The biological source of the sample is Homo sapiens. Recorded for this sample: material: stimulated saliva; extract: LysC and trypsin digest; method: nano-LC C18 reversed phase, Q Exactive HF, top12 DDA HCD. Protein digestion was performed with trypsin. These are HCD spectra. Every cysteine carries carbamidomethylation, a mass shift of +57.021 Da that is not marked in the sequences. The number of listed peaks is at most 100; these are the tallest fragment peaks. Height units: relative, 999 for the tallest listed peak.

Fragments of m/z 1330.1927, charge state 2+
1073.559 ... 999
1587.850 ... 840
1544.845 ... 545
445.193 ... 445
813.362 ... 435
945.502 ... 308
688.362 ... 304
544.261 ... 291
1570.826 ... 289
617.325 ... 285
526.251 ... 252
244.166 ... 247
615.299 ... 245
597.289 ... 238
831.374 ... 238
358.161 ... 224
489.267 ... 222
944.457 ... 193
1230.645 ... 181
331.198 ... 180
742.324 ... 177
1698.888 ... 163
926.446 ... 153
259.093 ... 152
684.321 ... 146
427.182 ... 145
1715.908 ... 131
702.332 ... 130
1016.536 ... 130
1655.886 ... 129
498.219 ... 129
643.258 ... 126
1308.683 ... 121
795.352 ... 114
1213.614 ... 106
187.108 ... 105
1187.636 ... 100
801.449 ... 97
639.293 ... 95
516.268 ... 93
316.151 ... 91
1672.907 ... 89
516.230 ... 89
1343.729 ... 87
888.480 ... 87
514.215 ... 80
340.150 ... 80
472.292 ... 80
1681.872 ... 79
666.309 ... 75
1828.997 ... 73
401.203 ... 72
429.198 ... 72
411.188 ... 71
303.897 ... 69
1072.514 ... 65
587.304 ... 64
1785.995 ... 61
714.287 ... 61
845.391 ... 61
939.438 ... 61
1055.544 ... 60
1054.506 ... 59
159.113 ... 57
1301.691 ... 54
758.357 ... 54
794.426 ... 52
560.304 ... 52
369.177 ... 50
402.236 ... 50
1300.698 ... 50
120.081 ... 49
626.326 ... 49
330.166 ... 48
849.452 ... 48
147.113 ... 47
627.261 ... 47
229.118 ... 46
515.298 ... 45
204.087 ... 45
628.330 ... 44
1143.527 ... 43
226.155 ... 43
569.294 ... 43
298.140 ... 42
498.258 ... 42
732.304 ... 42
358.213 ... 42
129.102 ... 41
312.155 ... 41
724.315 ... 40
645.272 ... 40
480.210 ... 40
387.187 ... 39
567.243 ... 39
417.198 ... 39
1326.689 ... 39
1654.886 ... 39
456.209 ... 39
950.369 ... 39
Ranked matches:
* SVEEVASEIQPFLR[+0.9840]GAGSIAGASASPK (0.90)
Mods: citrullination on R14; Elemental formula: C115H187N31O41; Calculated mass: 2658.3501 Da; Bond coverage: 24 of 26; Protein: Desmoplakin (DSP, P15924); Protein's organism: Homo sapiens; Measured neutral mass: 2658.371 Da
Labelled peaks: 120.081 Imm-F | 129.102 y1-H2O | 147.113 y1 | 159.113 a2 | 187.108 b2 | 226.155 y2-H2O | 229.118 int VE | 244.166 y2 | 259.093 int EE | 298.140 b3-H2O | 312.155 int SEI-H2O | 316.151 b3 | 330.166 int SEI | 331.198 y3 | 340.150 int VEE-H2O | 358.161 int VEE | 358.213 int PFL | 387.187 int EVAS | 401.203 int ASEI | 402.236 y4 | 417.198 a4 | 427.182 b4-H2O | 429.198 int EEVA | 445.193 b4 | 489.267 y5 | 515.298 int PFLR[+0.9840] | 516.268 a5 | 526.251 b5-H2O | 544.261 b5 | 560.304 y6 | 587.304 a6 | 597.289 b6-H2O | 615.299 b6 | 617.325 y7 | 684.321 b7-H2O | 688.362 y8 | 702.332 b7 | 794.426 y17^2 | 801.449 y9 | 813.362 b8-H2O | 831.374 b8 | 849.452 y18-H2O^2 | 888.480 y10 | 926.446 b9-H2O | 944.457 b9 | 945.502 y11 | 1016.536 y12 | 1054.506 b10-H2O | 1055.544 y13-H2O | 1072.514 b10 | 1073.559 y13 | 1213.614 y14-NH3 | 1230.645 y14 | 1343.729 y15 | 1570.826 y17-NH3 | 1587.850 y17 | 1698.888 y18-NH3 | 1715.908 y18 | 1828.997 y19